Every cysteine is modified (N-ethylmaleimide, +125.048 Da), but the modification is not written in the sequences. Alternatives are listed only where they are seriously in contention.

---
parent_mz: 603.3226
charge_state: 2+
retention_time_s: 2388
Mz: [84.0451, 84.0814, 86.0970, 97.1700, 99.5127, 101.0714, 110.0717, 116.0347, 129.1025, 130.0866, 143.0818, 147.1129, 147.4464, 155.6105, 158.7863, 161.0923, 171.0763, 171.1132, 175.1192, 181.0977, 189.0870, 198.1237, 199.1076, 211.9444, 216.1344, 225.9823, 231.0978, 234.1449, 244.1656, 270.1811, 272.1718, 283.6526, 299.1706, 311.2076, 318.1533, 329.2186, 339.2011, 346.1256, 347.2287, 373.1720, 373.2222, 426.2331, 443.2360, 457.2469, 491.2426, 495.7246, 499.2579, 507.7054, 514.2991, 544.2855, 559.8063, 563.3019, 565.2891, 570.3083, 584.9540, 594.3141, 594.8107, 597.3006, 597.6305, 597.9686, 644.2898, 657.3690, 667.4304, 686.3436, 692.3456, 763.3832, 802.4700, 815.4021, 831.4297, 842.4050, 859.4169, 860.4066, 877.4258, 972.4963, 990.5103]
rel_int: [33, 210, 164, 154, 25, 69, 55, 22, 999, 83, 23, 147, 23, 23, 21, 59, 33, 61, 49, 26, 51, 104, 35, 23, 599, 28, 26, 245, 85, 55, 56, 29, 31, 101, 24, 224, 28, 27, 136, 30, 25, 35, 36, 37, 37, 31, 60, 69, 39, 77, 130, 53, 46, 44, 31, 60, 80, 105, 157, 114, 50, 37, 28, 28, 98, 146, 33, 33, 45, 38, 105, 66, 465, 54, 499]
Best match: SKINAETDISK
ID confidence: high, 99%
Mods: none
Formula: C50H88N14O20
Mass error: +0.6 ppm
Explained intensity: 69%
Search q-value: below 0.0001
Protein: PAN2-PAN3 deadenylation complex catalytic subunit PAN2 (PAN2, A1Z7K9)
Taxon: Drosophila melanogaster
Neutral mass: 1204.631 Da
Ion assignments: y1 = 147.1129, y2 = 234.1449, y3 = 347.2287, y5 = 563.3019, y6 = 692.3456, y7 = 763.3832, y8 = 877.4258, y9 = 990.5103, y10^2 = 559.8063, b2 = 216.1344, b3 = 329.2186, b5 = 514.2991, b8 = 859.4169, b9 = 972.4963, y1-H2O = 129.1025, y1-NH3 = 130.0866, y8-NH3 = 860.4066, b2-H2O = 198.1237, b2-NH3 = 199.1076, b3-H2O = 311.2076, b4-NH3 = 426.2331, prec-H2O^2 = 594.3141, prec-NH3^2 = 594.8107, int. ET = 231.0978, int. INA = 299.1706, int. ETD = 346.1256, E-H2O immonium = 84.0451, K-NH3 immonium = 84.0814, L/I immonium = 86.0970

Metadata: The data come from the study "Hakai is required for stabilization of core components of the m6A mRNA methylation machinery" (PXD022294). The material is from Drosophila melanogaster. Sample details: strain: S2R+; material: cells; genotype: control knockdown (lacZ dsRNA). Digested with trypsin. Setup: Q Exactive Plus, HCD.